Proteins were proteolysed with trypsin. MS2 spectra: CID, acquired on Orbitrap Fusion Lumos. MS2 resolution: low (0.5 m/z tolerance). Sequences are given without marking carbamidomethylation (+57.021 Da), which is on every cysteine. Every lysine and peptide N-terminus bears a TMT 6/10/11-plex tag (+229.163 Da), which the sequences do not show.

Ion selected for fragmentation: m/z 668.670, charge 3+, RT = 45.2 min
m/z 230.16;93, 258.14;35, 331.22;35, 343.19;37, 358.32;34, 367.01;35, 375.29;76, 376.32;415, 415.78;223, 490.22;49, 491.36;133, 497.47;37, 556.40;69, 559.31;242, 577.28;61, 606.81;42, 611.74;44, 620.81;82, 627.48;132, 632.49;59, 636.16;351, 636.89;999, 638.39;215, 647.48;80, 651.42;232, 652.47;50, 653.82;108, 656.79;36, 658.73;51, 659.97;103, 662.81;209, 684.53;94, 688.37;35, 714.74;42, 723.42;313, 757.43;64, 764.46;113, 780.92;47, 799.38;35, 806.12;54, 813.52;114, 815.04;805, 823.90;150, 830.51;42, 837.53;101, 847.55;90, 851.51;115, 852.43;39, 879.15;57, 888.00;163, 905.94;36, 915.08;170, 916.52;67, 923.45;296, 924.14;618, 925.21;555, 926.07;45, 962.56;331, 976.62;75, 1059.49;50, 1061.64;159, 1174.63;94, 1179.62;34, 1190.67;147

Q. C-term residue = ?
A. Residue: lysine (K).

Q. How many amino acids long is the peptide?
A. It has 12 residues.

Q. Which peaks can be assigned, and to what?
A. b1 331.22, y1 376.32, b5^2 415.78, y2 491.36, b3 559.31, b7^2 577.28, b8^2 620.81, y3 651.42, y3 iso1 652.47, prec-18^3 662.81, y9^2 723.42, b10^2 757.43, y4 764.46, y10^2 780.92, b5-17 813.52, b11^2 815.04, b5 830.51, y11^2 837.53, y5 851.51, y5 iso1 852.43, y7 1174.63

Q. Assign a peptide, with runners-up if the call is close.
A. TIDRDYCSLCDK
Match probability: 99%